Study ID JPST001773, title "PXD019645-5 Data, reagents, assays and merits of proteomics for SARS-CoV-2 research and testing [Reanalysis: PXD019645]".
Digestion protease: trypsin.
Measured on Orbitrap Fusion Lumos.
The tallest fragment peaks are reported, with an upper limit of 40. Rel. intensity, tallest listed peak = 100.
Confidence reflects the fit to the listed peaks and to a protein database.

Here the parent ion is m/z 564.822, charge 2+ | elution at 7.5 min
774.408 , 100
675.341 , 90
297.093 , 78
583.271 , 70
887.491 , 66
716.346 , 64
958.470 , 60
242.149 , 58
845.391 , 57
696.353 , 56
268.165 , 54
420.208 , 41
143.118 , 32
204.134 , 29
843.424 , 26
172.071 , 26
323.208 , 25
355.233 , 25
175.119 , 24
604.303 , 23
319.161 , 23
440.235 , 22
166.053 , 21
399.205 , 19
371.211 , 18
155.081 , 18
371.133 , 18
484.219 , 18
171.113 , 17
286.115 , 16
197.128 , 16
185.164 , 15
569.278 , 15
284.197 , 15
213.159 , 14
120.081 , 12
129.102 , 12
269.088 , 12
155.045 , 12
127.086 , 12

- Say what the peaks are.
  y1 = 175.12, b3 = 242.15, internal AVL = 284.20, b4 = 355.23, y5 = 604.30, y6 = 675.34, y7 = 774.41, y8 = 887.49

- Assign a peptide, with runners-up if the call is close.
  {"AAVLVANTVDR": "99%"}

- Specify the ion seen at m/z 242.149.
  For m/z 242.149, the assignment is b3: the first 3 residues (AAV), charge 1+.

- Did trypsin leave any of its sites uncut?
  None.

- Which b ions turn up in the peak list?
  b3 and b4.